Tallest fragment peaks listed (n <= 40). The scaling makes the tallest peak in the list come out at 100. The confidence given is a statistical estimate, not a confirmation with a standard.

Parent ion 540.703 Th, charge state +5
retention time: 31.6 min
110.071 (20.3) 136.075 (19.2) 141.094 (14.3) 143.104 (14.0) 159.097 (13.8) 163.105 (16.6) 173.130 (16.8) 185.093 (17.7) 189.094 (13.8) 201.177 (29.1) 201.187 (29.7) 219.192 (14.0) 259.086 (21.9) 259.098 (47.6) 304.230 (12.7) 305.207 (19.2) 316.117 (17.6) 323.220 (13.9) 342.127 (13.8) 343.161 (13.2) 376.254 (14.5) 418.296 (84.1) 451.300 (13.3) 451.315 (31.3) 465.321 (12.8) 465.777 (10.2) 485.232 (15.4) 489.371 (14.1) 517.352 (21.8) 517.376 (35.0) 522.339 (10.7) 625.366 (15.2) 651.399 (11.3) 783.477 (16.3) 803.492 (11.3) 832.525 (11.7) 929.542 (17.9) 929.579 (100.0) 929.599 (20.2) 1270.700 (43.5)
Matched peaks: [(832.525, "y4"), (929.579, "y5 +P"), (1270.700, "y8 +PED"), (418.296, "b1 +[iTRAQ8plex]-L"), (489.371, "a2"), (342.127, "internal DPE"), (343.161, "internal PSGT"), (485.232, "internal PSGTAA")]
Peptide call: [iTRAQ8plex]-LVPSGTAASLLDPEDPPQK[iTRAQ8plex]R
Certainty: toss-up, 60%
Neutral mass: 2698.479 Da

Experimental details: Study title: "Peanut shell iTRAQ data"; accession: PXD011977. The biological source of the sample is Arachis hypogaea. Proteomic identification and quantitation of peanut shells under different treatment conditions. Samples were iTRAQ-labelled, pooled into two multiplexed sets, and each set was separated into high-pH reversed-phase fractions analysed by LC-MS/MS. Experimental condition: run type: fraction series; material: shell; extract: high-pH reversed-phase peptide fraction; itraq channels: mixed treatment conditions. Proteins were cut into peptides with trypsin. Measured on TripleTOF 5600.